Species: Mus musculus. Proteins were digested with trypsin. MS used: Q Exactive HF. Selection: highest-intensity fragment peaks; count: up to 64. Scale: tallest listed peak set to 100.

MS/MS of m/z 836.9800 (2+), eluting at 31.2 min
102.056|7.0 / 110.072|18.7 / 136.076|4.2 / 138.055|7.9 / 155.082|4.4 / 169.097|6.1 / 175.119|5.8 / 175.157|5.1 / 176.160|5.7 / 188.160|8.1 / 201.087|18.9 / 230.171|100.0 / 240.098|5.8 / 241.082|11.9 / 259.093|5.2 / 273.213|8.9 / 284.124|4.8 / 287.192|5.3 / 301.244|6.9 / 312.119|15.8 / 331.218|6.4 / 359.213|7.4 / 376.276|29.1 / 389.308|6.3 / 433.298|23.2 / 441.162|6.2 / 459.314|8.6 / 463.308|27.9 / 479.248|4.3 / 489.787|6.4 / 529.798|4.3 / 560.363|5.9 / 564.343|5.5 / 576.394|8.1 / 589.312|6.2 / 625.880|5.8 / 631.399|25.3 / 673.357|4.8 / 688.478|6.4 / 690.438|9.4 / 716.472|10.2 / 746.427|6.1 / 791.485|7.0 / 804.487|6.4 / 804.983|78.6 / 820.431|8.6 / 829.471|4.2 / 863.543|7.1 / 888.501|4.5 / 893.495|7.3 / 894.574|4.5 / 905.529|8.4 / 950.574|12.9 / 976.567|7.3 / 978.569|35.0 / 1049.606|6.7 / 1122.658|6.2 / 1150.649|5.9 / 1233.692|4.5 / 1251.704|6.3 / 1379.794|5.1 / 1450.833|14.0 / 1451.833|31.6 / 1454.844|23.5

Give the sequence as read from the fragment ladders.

In neutral form, the 2+ precursor at m/z 836.9800 has a mass of 1671.945 Da.

b ions, from the N-terminus, starting at a proton (1.007):
b1 359.213: +358.206 = E with the terminal +229.16
b2 716.472: +357.259 = K(+229.16)
b3 863.543: +147.071 = F
b4 978.569: +115.026 = D
b5 1049.606: +71.037 = A
b6 1150.649: +101.043 = T
From: last b ion; to: whole peptide (MH+ - H2O); difference: 504.29 = maybe K(+229.16) + M(+15.99); order not shown

The steps fix [+229.1629]-EK[+229.1629]FDAT[gap 504.29], where a mass stands for residues that they leave open.

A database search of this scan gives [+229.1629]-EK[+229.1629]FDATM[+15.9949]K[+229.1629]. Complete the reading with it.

504.29 = M[+15.9949]K[+229.1629] (calculated 504.293)
The whole peptide comes to 1671.947 Da, against 1671.945 measured.

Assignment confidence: probable, 90%
Ions assigned: immonium E (102.056), tag ion (230.171), a1 (331.218), b1 (359.213), y1 (376.276), y2-CH4SO (459.314), y6++ (479.248), b4++ (489.787), y3-CH4SO (560.363), y4-CH4SO (631.399), a2 (688.478), b2 (716.472), y5-CH4SO (746.427), parent-CH4SO++ (804.983), b3 (863.543), y6-CH4SO (893.495), a4 (950.574), b4 (978.569), b5 (1049.606), a6 (1122.658), b6 (1150.649), b7-CH4SO (1233.692)